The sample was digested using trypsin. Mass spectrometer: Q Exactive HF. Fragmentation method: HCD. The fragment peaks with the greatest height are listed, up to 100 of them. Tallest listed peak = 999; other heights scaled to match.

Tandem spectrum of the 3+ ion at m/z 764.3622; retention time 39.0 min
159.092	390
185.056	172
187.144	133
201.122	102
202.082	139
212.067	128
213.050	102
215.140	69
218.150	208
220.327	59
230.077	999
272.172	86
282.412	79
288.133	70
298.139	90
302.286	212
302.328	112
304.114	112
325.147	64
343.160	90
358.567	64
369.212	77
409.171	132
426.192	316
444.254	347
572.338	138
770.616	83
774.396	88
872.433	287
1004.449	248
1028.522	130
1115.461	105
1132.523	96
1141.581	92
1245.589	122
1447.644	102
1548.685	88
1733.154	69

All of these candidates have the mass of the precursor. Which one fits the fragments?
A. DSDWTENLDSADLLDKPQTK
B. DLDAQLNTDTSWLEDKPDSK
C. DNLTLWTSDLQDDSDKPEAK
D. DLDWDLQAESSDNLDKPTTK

The answer is DNLTLWTSDLQDDSDKPEAK, option C.

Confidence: very strong, 99%
Ion assignments: 230.08: b2, 159.09: Imm-W, 426.19: b4-H2O, 1004.45: y9, 218.15: y2, 202.08: a2, 572.34: y5, 187.14: int(LT-CO), 212.07: b2-H2O, 1245.59: y11, 304.11: int(TSD), 201.12: y2-NH3, 213.05: b2-NH3, 1447.64: y13, 1132.52: y10, 298.14: int(PEA), 343.16: b3, 1548.69: y14, 774.40: y7, 288.13: int(WT), 215.14: int(LT), 325.15: b3-H2O